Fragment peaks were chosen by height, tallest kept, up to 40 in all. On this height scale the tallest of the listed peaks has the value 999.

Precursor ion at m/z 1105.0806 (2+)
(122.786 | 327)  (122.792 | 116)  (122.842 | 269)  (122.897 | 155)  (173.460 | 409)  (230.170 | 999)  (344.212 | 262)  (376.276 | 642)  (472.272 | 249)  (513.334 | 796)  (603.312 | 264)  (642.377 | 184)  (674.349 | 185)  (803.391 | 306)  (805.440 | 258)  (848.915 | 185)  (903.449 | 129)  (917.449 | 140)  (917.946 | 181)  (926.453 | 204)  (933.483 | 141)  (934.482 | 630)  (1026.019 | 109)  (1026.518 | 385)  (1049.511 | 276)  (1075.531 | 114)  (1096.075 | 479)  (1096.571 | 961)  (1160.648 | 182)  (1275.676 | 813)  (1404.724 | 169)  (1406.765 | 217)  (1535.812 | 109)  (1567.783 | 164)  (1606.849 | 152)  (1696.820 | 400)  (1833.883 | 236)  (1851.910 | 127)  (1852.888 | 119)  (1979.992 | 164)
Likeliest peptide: (tmt)-NQMAEK(tmt)DEYEHK(tmt) [0.99]
Modifications: a TMT 6/10/11-plex tag on the N-terminus, a TMT 6/10/11-plex tag on K6 and a TMT 6/10/11-plex tag on K12
Intensity explained: 78%
Backbone bonds with an ion: 11 of 11
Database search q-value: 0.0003
Organism: Homo sapiens
Order not fixed by the main ion series: none
Fragment assignments:
(122.786 | 327)[unassigned]  (122.792 | 116)[unassigned]  (122.842 | 269)[unassigned]  (122.897 | 155)[unassigned]  (173.460 | 409)[unassigned]  (230.170 | 999)[whole tag]  (344.212 | 262)[b1]  (376.276 | 642)[y1]  (472.272 | 249)[b2]  (513.334 | 796)[y2]  (603.312 | 264)[b3]  (642.377 | 184)[y3]  (674.349 | 185)[b4]  (803.391 | 306)[b5]  (805.440 | 258)[y4]  (848.915 | 185)[b10^2]  (903.449 | 129)[unassigned]  (917.449 | 140)[b11^2]  (917.946 | 181)[b11^2 M+1]  (926.453 | 204)[unassigned]  (933.483 | 141)[y11^2]  (934.482 | 630)[y5]  (1026.019 | 109)[unassigned]  (1026.518 | 385)[unassigned]  (1049.511 | 276)[y6]  (1075.531 | 114)[unassigned]  (1096.075 | 479)[parent-18^2]  (1096.571 | 961)[parent-17^2]  (1160.648 | 182)[b6]  (1275.676 | 813)[b7]  (1404.724 | 169)[b8]  (1406.765 | 217)[y7]  (1535.812 | 109)[y8]  (1567.783 | 164)[b9]  (1606.849 | 152)[y9]  (1696.820 | 400)[b10]  (1833.883 | 236)[b11]  (1851.910 | 127)[unassigned]  (1852.888 | 119)[unassigned]  (1979.992 | 164)[unassigned]

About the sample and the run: Origin (species): Homo sapiens. Conditions of this sample: material: sperm from semen; clinical group: normal. Proteolysis was carried out with trypsin. Which instrument and fragmentation? Orbitrap Fusion and HCD.